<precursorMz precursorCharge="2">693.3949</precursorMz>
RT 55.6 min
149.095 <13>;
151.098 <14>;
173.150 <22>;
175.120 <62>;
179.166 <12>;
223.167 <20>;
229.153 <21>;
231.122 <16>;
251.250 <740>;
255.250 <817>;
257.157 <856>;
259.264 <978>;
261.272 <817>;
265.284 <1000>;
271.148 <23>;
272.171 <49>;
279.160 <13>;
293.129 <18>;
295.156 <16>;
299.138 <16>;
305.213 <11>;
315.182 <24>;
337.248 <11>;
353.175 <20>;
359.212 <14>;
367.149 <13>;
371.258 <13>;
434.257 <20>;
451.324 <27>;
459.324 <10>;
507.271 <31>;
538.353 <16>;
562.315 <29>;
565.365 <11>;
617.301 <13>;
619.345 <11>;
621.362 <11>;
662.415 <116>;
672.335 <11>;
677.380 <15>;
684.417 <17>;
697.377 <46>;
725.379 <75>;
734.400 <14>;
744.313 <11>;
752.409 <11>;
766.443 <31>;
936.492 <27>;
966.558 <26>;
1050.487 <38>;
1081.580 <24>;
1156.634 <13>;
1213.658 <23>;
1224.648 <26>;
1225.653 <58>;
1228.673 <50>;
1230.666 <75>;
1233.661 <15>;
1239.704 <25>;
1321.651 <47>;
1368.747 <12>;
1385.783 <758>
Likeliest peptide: (+304.21)-DSLGGNSK(+304.21)
Certainty: 90%
Theoretical neutral mass: 1384.7807 Da
Precursor error: -4.0 ppm
Share of listed intensity explained: 13%
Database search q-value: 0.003
Precursor neutral mass: 1384.775 Da
Residues the ladder does not order: none
Explained peaks:
451.324  y1
538.353  y2
766.443  y5
966.558  y7
507.271  b2
677.380  b4
734.400  b5
1385.783  prec
305.213  whole tag

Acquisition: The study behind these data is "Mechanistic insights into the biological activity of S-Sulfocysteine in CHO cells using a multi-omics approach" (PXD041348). The origin of the sample is Cricetulus griseus. Experimental condition: run type: fraction series; strain: CHO-K1 GS; material: cells; extract: tryptic peptides, high pH reversed-phase fraction; fraction: fraction 2. The digest was prepared with trypsin. Recorded on timsTOF Pro.